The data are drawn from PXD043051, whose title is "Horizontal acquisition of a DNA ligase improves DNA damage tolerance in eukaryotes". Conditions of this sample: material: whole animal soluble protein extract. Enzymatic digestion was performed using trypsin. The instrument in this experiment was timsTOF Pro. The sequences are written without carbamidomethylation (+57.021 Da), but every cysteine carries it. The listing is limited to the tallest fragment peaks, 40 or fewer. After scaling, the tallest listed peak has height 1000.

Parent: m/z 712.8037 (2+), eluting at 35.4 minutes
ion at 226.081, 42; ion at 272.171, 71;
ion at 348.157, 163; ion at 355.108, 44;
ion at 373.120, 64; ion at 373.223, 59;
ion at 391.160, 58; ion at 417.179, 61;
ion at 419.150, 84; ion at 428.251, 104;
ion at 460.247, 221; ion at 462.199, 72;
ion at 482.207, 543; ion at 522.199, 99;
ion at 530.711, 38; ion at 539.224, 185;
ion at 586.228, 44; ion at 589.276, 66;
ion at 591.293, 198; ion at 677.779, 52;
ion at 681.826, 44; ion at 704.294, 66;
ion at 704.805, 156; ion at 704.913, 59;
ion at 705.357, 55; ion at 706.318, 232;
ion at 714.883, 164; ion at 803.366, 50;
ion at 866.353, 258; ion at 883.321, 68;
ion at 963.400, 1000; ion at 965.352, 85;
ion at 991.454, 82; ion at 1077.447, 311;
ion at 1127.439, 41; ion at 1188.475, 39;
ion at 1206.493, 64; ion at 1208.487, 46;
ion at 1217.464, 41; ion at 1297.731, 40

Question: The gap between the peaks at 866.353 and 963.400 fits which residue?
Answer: The gap equals 97.047 and corresponds to proline (P), which has a residue mass of 97.053.

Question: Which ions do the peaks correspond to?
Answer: 272.17 [y2] | 348.16 [b3] | 373.12 [int PCD] | 373.22 [y3] | 391.16 [int FEN] | 417.18 [int MSTP] | 460.25 [y4] | 462.20 [b4] | 482.21 [y8²⁺] | 530.71 [y9-NH3²⁺] | 539.22 [y9²⁺] | 591.29 [y5] | 704.29 [p-NH3²⁺] | 706.32 [y6] | 866.35 [y7] | 963.40 [y8] | 965.35 [b8] | 1077.45 [y9] | 1188.48 [y10-H2O] | 1206.49 [y10]

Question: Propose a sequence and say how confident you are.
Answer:
#1 AFENPCDMSTPR	99%

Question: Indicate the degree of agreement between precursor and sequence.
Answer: The deviation from the calculated m/z of 712.8003 is +4.8 ppm.

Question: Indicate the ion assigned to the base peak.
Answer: Peak at m/z 963.400, assigned y8: the last 8 residues (PCDMSTPR), charge 1+.

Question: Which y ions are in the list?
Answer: y2, y3, y4, y5, y6, y7, y8, y9 and y10.